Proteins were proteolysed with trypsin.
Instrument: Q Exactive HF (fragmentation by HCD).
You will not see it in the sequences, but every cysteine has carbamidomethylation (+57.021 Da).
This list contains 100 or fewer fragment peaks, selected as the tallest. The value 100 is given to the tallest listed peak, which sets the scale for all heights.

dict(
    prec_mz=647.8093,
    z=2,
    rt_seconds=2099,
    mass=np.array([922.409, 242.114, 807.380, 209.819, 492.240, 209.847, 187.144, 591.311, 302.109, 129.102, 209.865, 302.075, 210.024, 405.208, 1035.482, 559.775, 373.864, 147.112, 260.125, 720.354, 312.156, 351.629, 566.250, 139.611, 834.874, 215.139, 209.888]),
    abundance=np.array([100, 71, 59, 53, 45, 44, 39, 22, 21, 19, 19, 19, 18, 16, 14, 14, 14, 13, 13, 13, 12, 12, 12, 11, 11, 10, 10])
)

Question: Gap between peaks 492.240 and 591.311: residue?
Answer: For a gap of 99.071, the match is valine (V), with residue mass 99.068.

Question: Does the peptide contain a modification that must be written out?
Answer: None.

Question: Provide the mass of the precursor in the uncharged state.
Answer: Taking the proton mass 1.00728 off the m/z and then multiplying by 2 gives 1293.604 Da.

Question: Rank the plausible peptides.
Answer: ASTLDSEVSGNSK (confidence 99%)

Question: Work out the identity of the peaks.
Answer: 922.41 (y9); 242.11 (b3-18); 807.38 (y8); 492.24 (y5); 187.14 (internal TL-28); 591.31 (y6); 129.10 (y1-18); 405.21 (y4); 1035.48 (y10); 559.78 (y11-18(2+)); 147.11 (y1); 260.13 (b3); 720.35 (y7); 215.14 (internal TL)

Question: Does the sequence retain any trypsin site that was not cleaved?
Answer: Missed cleavages: none.

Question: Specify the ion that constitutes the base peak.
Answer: The ion y9 gives the peak at m/z 922.409; it corresponds to the last 9 residues (DSEVSGNSK), charge 1+.

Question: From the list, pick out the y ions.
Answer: y1, y4, y5, y6, y7, y8, y9 and y10.

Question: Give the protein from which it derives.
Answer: Large ribosomal subunit protein uL18 (rplR, A0A3Q8C8J4, Liquorilactobacillus hordei), residues 56 to 68.